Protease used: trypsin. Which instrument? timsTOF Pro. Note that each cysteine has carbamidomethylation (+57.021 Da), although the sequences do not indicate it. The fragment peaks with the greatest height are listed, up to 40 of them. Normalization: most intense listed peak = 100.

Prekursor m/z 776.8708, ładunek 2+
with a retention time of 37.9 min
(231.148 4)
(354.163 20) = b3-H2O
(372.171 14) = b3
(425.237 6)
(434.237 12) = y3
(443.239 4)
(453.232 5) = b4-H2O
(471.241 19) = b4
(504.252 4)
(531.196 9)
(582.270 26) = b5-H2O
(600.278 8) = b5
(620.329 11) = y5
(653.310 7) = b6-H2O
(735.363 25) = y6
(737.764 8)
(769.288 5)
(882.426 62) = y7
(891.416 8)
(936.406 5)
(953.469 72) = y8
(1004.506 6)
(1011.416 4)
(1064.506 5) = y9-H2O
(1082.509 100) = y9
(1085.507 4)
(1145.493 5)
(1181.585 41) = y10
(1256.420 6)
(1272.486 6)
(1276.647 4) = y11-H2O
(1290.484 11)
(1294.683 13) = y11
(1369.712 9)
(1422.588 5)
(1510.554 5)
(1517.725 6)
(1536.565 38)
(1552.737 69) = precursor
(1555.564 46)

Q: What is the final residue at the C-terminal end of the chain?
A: K (lysine).

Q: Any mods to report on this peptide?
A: No reportable modification.

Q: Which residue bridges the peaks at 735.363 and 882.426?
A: Taking the difference yields 147.063, in agreement with phenylalanine (F), residue mass 147.068.

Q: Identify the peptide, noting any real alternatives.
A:
- EELVEAFDSVWTK: 99%

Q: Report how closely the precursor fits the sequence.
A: Calculation gives m/z 776.8801, hence an error of -12.0 ppm.

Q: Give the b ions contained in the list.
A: b3, b4 and b5.

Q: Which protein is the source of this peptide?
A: 5-aminolevulinate synthase (PDIGIT_LOCUS6496, A0A9W4XUL4), residues 532 to 544.

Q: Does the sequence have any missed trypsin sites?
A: It has none.